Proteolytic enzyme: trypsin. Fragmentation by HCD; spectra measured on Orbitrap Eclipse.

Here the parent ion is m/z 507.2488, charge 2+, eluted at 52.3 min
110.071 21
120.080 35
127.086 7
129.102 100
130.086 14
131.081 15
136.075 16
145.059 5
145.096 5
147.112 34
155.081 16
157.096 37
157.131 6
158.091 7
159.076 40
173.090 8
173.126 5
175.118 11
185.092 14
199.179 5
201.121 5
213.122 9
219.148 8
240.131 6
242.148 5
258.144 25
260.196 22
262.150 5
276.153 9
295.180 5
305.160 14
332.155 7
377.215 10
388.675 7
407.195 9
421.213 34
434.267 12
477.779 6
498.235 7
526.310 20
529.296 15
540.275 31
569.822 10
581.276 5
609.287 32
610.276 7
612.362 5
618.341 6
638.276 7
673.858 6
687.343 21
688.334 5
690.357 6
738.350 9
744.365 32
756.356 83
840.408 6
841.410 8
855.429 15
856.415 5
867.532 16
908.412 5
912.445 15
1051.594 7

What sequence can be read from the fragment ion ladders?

The neutral mass calculated from the precursor m/z 507.2488 and charge 2+ is 1012.483 Da.

Stepping through the y ions from the C-terminus, beginning from water plus a proton (19.018):
y1 147.112: +128.094 = K
y2 276.153: +129.041 = E
y3 407.195: +131.042 = M
y5 609.287: +202.092 = a gap that could be A + M, or T + T
y6 756.356: +147.069 = F
y7 855.429: +99.073 = V
y8 912.445: +57.016 = G
Step from the last y ion to MH+: 101.05 = T

Reading from the N-terminal end, the b series starts at a proton (1.007):
b2 159.076: +158.069 = a gap that could be A + S, or G + T
b3 258.144: +99.068 = V
b 738.350: +480.206 = residues left unassigned
Difference between MH+ less water and the last b ion: 257.13 = a gap that could be A + W, or E + K, or R + T

So far the sequence reads TGVF[202.092]MEK, with masses in place of the unread parts.

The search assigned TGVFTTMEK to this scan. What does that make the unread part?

The gap of 202.092 is TT, calculated 202.095.
Total: 1012.490 Da calculated, 1012.483 Da from the precursor.

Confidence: almost certain, 99%
What each peak is:
- imm. F, 120.08
- y1-H2O, 129.10
- y1-NH3, 130.09
- a2, 131.08
- y1, 147.11
- b2, 159.08
- b3-H2O, 240.13
- b3, 258.14
- y2, 276.15
- y3, 407.20
- y5, 609.29
- b7, 738.35
- y6, 756.36
- y7, 855.43
- y8, 912.45